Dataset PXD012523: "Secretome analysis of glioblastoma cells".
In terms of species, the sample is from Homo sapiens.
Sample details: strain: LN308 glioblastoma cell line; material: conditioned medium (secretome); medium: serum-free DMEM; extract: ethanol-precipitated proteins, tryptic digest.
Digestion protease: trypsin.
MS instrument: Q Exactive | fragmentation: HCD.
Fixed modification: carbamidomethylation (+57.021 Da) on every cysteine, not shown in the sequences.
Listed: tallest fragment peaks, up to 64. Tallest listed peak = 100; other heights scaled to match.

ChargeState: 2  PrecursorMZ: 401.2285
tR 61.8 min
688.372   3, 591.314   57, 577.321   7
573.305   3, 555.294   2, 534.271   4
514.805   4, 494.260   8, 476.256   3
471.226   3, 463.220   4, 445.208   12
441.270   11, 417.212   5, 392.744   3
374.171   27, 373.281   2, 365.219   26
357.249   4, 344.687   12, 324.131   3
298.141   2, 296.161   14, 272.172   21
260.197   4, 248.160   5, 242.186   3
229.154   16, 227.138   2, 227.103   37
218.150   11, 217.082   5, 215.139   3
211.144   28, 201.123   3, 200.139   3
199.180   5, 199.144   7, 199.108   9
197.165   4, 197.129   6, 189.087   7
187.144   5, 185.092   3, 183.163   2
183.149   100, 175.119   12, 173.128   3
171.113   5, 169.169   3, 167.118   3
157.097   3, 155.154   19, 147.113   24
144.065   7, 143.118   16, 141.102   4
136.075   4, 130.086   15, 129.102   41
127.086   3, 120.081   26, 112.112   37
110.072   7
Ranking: none found